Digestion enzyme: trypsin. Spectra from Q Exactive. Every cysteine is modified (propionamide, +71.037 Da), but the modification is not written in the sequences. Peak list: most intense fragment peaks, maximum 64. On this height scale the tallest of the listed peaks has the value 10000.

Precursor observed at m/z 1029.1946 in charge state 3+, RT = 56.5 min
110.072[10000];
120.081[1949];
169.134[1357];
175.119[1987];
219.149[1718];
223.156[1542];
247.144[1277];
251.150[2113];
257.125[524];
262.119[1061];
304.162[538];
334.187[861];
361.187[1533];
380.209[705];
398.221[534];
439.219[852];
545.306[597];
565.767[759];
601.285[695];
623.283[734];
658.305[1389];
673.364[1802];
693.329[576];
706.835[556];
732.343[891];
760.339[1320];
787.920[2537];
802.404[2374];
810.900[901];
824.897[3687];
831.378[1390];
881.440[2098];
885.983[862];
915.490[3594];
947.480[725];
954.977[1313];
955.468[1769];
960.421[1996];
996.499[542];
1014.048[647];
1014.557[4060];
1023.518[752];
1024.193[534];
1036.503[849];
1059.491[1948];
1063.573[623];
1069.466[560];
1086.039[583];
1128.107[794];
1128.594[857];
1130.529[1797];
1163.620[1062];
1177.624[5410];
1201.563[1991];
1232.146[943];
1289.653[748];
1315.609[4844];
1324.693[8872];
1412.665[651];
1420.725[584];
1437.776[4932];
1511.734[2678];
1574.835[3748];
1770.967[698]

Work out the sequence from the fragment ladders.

Precursor (3+) at m/z 1029.1946: neutral mass 3084.562 Da.

y ions in order from the C-terminus, measured from water plus a proton (19.018):
y1 175.119: +156.101 = R
y2 304.162: +129.043 = E
y4 545.306: +241.144 = tentatively L/I + Q, order unknown
y5 673.364: +128.058 = Q
y6 802.404: +129.040 = E
y7 915.490: +113.086 = L/I
y8 1014.557: +99.067 = V
y9 1177.624: +163.067 = Y
y10 1324.693: +147.069 = F
y11 1437.776: +113.083 = L/I
y12 1574.835: +137.059 = H
y14 1770.967: +196.132 = tentatively P + V, order unknown
Step from the final y ion to the whole peptide (MH+): 1314.60 = a stretch of undetermined residues

Reading the b ions from the N-terminus, with a proton (1.007) as the start:
b2 247.144: +246.137 = tentatively F + V, order unknown
b3 361.187: +114.043 = N
b5 623.283: +262.096 = tentatively D + F, or M + M, order unknown
b6 760.339: +137.056 = H
b7 831.378: +71.039 = A
b8 960.421: +129.043 = E
b9 1059.491: +99.070 = V
b10 1130.529: +71.038 = A
b11 1201.563: +71.034 = A
b12 1315.609: +114.046 = N
b13 1412.665: +97.056 = P
b14 1511.734: +99.069 = V

Partial sequence: <246.137>N<262.096>HAEVAANPVHLFYVLEQ<241.144>ER. Each L may be isoleucine.

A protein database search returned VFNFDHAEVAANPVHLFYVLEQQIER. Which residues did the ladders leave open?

Gap 246.137 -> VF (246.137)
Gap 262.096 -> FD (262.095)
Gap 241.144 -> QI (241.143)
Calculated mass 3084.546 Da; observed 3084.562 Da.

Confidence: firm
Peak annotations: H immonium at 110.07, F immonium at 120.08, y1 at 175.12, a2 at 219.15, internal-HL-CO at 223.16, b2 at 247.14, internal-HL at 251.15, internal-QQ at 257.13, internal-FN at 262.12, y2 at 304.16, internal-PVH at 334.19, b3 at 361.19, internal-HLF at 398.22, y4 at 545.31, b10^2 at 565.77, b11^2 at 601.29, b5 at 623.28, b12^2 at 658.31, y5 at 673.36, b13^2 at 706.84, a6 at 732.34, b6 at 760.34, y12^2 at 787.92, y6 at 802.40, b15^2 at 824.90, b7 at 831.38, b16^2 at 881.44, y14^2 at 885.98, y7 at 915.49, b17^2 at 954.98, b8 at 960.42, y17^2 at 1014.05, y8 at 1014.56, parent-NH3^3 at 1023.52, b18^2 at 1036.50, b9 at 1059.49, y18^2 at 1063.57, b19^2 at 1086.04, y19^2 at 1128.11, b10 at 1130.53, y20^2 at 1163.62, y9 at 1177.62, b11 at 1201.56, y21^2 at 1232.15, y22^2 at 1289.65, b12 at 1315.61, y10 at 1324.69, b13 at 1412.67, y11 at 1437.78, b14 at 1511.73, y12 at 1574.84, y14 at 1770.97